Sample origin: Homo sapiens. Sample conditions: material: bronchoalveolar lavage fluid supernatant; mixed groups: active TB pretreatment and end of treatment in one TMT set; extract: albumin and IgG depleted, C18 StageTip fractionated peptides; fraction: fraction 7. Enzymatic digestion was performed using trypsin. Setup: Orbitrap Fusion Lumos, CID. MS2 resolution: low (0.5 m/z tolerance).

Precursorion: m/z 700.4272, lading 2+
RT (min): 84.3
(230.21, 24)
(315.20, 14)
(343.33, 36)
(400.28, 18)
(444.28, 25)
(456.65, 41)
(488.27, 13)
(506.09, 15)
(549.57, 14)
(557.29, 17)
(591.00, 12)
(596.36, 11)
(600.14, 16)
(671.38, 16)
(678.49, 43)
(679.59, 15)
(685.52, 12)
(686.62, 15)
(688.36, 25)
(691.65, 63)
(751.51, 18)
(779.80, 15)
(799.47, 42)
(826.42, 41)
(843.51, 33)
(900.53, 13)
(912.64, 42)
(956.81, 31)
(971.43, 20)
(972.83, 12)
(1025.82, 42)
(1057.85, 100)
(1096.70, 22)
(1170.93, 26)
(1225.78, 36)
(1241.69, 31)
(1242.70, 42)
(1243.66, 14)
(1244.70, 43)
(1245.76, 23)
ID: (tmt)-LTINQLLAER, 99%
Molecular formula: C59[13C]4H111N16[15N]O18
Intensity explained: 49%
Backbone bonds with an ion: 9 of 9
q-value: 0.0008
Protein: Inter-alpha-trypsin inhibitor heavy chain H2 (ITIH2, P19823)
Residues: 587-596
Neutral mass: 1398.840 Da
Residues the ladder does not order: none
Marked peaks:
315.20 a1
343.33 b1
444.28 b2
488.27 y4
557.29 b3
671.38 b4
691.65 precursor-18^2
799.47 b5
843.51 y7
912.64 b6
956.81 y8
1025.82 b7
1057.85 y9
1096.70 b8
1225.78 b9